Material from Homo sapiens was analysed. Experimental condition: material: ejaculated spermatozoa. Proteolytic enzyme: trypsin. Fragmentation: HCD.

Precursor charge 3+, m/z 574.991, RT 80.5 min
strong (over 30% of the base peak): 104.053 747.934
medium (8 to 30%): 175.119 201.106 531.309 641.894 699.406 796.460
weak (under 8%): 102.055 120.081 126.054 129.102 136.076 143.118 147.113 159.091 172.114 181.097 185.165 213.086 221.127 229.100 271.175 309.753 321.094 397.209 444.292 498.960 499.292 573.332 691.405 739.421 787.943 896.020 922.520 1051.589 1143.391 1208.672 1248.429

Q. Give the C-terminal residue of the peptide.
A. R = arginine.

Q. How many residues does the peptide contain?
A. Number of residues: 15.

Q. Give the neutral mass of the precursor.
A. Computed: 1721.951 Da. Method: (m/z − 1.00728) × 3.

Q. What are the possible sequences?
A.
1. MPPDVIRDILEGVLR, probability 0.99

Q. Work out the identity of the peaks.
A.
102.055  E immonium
104.053  M immonium
175.119  y_1
201.106  a_2
213.086  PD internal
229.100  b_2
271.175  y_2-NH3
444.292  y_4
498.960  y_13^3
531.309  y_14^3
573.332  y_5
641.894  y_11^2
699.406  y_12^2
739.421  y_13-NH3^2
747.934  y_13^2
787.943  y_14-NH3^2
796.460  y_14^2